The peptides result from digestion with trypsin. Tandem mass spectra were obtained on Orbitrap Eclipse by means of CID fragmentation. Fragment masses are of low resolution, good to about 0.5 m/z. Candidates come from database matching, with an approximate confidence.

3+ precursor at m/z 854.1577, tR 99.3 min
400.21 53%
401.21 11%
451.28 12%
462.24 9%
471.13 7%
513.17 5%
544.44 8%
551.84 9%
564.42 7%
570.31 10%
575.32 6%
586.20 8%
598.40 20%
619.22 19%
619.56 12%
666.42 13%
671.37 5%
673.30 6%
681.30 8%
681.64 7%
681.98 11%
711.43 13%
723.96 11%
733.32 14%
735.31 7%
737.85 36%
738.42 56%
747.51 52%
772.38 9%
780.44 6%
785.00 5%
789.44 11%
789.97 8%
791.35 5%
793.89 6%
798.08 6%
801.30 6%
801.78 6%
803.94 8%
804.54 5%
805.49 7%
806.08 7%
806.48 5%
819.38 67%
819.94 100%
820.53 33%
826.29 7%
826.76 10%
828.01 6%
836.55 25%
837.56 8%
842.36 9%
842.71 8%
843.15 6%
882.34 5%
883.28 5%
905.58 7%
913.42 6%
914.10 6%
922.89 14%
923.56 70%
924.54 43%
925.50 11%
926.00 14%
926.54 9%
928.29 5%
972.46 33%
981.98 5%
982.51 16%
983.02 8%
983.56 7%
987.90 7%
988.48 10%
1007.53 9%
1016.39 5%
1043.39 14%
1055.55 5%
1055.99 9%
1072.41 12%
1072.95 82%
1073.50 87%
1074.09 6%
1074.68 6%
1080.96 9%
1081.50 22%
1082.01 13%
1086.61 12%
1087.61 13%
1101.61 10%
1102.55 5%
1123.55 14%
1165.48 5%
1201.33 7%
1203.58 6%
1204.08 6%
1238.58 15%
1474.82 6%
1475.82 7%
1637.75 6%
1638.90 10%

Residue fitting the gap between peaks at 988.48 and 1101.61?
Gap 113.13: leucine or isoleucine (L/I), residue mass 113.08.

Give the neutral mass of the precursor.
The calculation (m/z − 1.00728) × 3 returns 2559.451 Da.

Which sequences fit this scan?
- (+304.21)-IRDAVELPYLYPDLFK(+304.21) (prob. 99%)

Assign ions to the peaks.
451.28 → y1
462.24 → y5++
598.40 → y2
671.37 → b3-H2O
681.30 → b9++
711.43 → y3
738.42 → b10++
819.94 → b11++
905.58 → y5-H2O
923.56 → y5
924.54 → y5 iso1
926.00 → b13++
982.51 → b14++
988.48 → b6
1055.99 → b15++
1072.41 → y15++
1086.61 → y6
1101.61 → b7
1102.55 → b7 iso1
1474.82 → b10
1637.75 → b11

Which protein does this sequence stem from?
AAA ATPase forming ring-shaped complexes (arc, A0A291Q4L0), residues 244 to 259.

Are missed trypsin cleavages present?
Yes; the enzyme missed 1, after R2.